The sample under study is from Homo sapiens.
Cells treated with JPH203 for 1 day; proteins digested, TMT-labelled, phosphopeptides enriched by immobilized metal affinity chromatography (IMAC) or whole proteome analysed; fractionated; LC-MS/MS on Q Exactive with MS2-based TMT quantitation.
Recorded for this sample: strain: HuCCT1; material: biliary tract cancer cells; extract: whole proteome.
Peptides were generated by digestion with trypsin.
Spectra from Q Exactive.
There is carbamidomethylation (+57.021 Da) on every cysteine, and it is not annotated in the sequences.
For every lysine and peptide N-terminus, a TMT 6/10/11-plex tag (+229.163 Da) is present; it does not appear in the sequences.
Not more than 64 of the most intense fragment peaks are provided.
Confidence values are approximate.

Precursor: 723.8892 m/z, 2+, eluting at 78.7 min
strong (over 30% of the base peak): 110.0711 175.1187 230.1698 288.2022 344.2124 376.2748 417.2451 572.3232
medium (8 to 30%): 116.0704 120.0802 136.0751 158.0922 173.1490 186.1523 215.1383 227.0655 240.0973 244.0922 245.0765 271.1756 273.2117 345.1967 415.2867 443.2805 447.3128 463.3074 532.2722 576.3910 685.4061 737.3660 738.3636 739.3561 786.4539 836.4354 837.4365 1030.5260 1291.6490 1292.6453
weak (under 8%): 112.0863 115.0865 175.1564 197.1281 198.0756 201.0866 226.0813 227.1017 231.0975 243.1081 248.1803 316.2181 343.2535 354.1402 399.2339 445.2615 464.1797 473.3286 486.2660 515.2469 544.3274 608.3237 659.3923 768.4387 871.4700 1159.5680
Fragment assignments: R-NH3 immonium at 112.09; y1-NH3 at 158.09; y1 at 175.12; tag ion at 230.17; y2-NH3 at 271.18; y2 at 288.20; a1 at 316.22; b1 at 344.21; y3-H2O at 399.23; a2 at 415.29; y3 at 417.25; b2 at 443.28; y4-NH3 at 515.25; y4 at 532.27; a3 at 544.33; b3 at 572.32; b4 at 685.41; b5-H2O at 768.44; b5 at 786.45; b7 at 1030.53; b8 at 1159.57
Peptide call: NVQ(+0.98)LTEN(+0.98)EIR
Estimated probability: 98%
Other contenders: n/a
Modifications: deamidation on Q3 and deamidation on N7 | Formula: C58[13C]4H104N15[15N]O23 | Cleavages seen: 9 of 9 | Organism: Homo sapiens | Neutral mass: 1445.764 Da